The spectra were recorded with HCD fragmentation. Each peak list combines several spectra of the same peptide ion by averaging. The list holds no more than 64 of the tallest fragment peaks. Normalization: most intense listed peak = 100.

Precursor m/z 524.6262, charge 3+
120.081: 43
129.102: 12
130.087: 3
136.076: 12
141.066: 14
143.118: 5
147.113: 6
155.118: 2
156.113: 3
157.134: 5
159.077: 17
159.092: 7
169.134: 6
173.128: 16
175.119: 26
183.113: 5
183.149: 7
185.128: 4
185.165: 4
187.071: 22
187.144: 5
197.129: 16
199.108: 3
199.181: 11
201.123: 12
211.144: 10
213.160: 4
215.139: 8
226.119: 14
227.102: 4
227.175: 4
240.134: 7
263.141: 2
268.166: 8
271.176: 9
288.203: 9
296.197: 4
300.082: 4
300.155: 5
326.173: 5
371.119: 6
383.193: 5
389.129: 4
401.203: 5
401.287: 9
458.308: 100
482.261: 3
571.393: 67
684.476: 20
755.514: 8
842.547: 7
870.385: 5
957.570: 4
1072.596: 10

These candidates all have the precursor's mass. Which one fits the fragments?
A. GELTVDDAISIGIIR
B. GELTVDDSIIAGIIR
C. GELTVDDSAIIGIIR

GELTVDDSAIIGIIR, option C. b and y ions matched in the spectrum: 11 for A, 11 for B and 13 for C.

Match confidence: 99%
Explained peaks: [(175.119, "y1 +R"), (288.203, "y2 +I"), (401.287, "y3 +I"), (458.308, "y4 +G"), (571.393, "y5 +I"), (684.476, "y6 +I"), (755.514, "y7 +A"), (842.547, "y8 +S"), (957.570, "y9 +D"), (1072.596, "y10 +D"), (187.071, "b2 +GE"), (300.155, "b3 +L"), (401.203, "b4 +T"), (271.176, "y2-NH3"), (383.193, "b4-H2O"), (482.261, "b5-H2O"), (870.385, "b9-H2O"), (159.077, "a2"), (157.134, "int AI-CO"), (173.128, "int TV-CO"), (183.113, "int TV-H2O"), (185.128, "int AI"), (187.144, "int LT-CO"), (197.129, "int LT-H2O"), (199.181, "int II-CO"), (201.123, "int TV"), (215.139, "int LT"), (227.175, "int II"), (389.129, "int DDSA")]